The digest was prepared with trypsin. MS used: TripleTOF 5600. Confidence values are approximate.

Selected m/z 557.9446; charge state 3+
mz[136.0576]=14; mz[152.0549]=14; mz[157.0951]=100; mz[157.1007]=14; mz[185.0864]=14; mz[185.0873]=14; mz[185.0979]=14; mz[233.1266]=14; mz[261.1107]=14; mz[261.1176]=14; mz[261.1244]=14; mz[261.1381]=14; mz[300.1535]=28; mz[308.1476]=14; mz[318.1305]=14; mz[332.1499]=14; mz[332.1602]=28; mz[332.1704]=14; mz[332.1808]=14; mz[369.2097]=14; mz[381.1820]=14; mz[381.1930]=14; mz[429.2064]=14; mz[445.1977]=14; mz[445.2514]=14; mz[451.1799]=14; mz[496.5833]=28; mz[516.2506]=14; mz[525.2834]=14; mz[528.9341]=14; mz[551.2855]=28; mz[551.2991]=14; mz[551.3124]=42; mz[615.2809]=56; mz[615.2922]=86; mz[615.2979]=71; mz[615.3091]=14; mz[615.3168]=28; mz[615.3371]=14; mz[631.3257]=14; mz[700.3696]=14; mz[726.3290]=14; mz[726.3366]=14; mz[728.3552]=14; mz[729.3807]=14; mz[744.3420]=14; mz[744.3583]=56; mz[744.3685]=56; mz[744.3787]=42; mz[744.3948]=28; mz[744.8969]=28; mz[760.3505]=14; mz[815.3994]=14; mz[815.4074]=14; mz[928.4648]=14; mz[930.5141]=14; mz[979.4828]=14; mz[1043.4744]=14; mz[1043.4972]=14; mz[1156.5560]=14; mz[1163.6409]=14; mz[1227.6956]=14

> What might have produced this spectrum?
  SPPYALDALEPHM[Oxidation]SK (99%)

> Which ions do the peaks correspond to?
157.0951 [a2] | 615.2922 [y5] | 744.3583 [b7] | 744.3685 [y13²⁺] | 300.1535 [int. ALD] | 332.1602 [int. PYA] | 308.1476 [y5²⁺] | 381.1820 [y3] | 429.2064 [y7²⁺] | 516.2506 [b5] | 726.3290 [y6-H2O] | 726.3366 [b7-H2O] | 744.3420 [y6] | 815.3994 [b8] | 928.4648 [b9] | 979.4828 [y9-CH4SO] | 1043.4744 [y9] | 1156.5560 [y10]